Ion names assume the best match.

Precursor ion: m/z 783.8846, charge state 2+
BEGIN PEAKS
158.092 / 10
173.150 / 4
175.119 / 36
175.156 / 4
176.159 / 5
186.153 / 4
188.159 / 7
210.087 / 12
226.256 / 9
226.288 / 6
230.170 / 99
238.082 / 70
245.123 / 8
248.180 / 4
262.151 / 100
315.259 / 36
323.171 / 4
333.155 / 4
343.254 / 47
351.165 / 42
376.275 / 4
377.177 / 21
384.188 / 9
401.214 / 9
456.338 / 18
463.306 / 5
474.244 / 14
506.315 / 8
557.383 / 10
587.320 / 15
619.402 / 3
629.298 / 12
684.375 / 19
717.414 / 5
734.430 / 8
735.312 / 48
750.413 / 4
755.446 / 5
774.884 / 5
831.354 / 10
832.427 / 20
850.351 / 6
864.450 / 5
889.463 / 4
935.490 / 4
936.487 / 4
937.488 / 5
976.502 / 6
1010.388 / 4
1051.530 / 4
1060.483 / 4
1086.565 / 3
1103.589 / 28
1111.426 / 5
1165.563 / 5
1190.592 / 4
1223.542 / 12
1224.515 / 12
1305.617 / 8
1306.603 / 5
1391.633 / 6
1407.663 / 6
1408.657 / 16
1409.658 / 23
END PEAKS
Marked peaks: y1 +R = 175.12, y2 +S = 262.15, y3 +D = 377.18, y8 = 850.35, y9 +C[+57.0215] = 1010.39, y10 +T = 1111.43, y11 +L = 1224.52, b1 +[+229.1629]-I = 343.25, b2 +L = 456.34, b3 +T = 557.38, b4 +C[+57.0215] = 717.41, b6 +N[+0.9840]G = 889.46, b7 +S = 976.50, b9 +VD = 1190.59, b10 +D = 1305.62, y1-NH3 = 158.09, y2-NH3 = 245.12, a1 = 315.26, p-H2O++ = 774.88, intact tag = 230.17
Shortlist:
* [+229.1629]-ILTC[+57.0215]N[+0.9840]GSVDDSR | 99%
Precursor mass error: -0.8 ppm
Share of listed intensity explained: 47%
Bond coverage: 9 of 11
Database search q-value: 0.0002
From protein: Muskelin (MKLN1, Q9UL63)
Position in protein: 408-419
Order not shown by the fragments: N5-G6, V8-D9

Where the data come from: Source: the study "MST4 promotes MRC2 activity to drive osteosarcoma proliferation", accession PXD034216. Species of origin: Homo sapiens. Conditions of this sample: strain: SaOS-2; material: osteosarcoma cells; tmt mix: MST4 overexpression and empty vector control, three replicates each. Proteins were proteolysed with trypsin. How were the spectra acquired? On Orbitrap Fusion, using HCD.